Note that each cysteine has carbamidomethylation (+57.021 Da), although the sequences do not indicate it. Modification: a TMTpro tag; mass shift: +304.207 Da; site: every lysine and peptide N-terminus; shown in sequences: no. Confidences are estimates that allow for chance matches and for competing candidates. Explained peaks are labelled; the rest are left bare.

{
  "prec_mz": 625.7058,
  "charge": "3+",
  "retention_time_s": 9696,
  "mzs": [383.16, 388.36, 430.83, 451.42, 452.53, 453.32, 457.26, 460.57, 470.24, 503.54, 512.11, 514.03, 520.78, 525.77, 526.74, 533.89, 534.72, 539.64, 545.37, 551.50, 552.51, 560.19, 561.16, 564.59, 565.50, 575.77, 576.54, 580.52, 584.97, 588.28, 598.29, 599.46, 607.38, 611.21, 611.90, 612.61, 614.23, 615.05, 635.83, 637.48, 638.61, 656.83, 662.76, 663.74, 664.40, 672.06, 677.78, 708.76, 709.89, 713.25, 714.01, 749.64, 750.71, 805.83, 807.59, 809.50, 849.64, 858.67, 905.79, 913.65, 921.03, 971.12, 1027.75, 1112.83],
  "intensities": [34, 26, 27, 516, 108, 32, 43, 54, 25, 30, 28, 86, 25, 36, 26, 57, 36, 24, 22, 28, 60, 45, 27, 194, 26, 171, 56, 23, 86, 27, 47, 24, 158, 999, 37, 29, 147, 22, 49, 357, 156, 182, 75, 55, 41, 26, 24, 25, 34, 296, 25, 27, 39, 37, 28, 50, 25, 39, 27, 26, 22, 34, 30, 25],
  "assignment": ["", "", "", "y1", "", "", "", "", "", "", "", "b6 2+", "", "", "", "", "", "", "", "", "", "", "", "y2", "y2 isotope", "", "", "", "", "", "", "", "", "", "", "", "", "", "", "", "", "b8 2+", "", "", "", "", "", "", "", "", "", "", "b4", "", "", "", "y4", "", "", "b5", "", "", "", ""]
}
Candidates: {"FPNSYIWVIK": "99%"}
Modified residues: only the fixed ones | Elemental formula: C80[13C]14H141N15[15N]4O20 | Theoretical neutral mass: 1874.0951 Da | Precursor mass error: +0.2 ppm | Cleavages seen: 5 of 9 | From protein: Mitochondrial protein C2orf69 (C2orf69, Q8N8R5) | Taxon: Homo sapiens | Observed mass: 1874.096 Da

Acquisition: The sample was obtained from Homo sapiens. Sample conditions: strain: HEK293T; material: cell lysate, soluble fraction after heating; treatment: thermal gradient 42-62 °C (PISA). Digestion: trypsin. Instrument and fragmentation method: Orbitrap Eclipse, CID. Fragment m/z values are accurate only to about 0.5.